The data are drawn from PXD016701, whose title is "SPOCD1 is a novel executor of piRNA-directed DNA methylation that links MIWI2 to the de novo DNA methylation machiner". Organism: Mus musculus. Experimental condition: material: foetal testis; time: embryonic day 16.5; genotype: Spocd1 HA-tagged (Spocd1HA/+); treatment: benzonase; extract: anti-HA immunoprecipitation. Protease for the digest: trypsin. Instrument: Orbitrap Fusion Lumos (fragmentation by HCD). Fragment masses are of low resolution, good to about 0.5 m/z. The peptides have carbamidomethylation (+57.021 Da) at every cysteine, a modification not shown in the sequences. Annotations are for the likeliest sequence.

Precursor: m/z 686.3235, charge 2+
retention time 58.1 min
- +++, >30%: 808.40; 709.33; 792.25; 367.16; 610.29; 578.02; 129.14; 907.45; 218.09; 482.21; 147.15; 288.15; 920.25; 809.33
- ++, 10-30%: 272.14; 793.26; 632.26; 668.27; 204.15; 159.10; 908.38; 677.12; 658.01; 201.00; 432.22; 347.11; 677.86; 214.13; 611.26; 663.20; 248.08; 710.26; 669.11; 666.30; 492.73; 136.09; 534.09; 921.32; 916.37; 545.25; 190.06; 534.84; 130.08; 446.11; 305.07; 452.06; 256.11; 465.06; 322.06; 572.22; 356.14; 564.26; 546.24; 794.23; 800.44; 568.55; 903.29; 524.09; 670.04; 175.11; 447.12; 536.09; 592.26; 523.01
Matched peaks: 129.14 = y1-H2O+, 136.09 = imm. Y, 147.15 = y1+, 190.06 = a2+, 204.15 = y2+, 218.09 = b2+, 305.07 = b3+, 367.16 = y3+, 465.06 = b4+, 482.21 = y4+, 564.26 = b5+, 578.02 = y10++, 592.26 = y5-H2O+, 610.29 = y5+, 611.26 = y5+ 13C, 658.01 = y11++, 663.20 = b6+, 709.33 = y6+, 710.26 = y6+ 13C, 808.40 = y7+, 809.33 = y7+ 13C, 907.45 = y8+, 908.38 = y8+ 13C
Putative IDs: {"GCSCVVVKDYGK": "99%"}
Chemical formula: C57H94N16O19S2 | Mass error: +0.1 ppm | Cleavages seen: 11 of 11 | Measured neutral mass: 1370.632 Da | Termini: one end was not made by the enzyme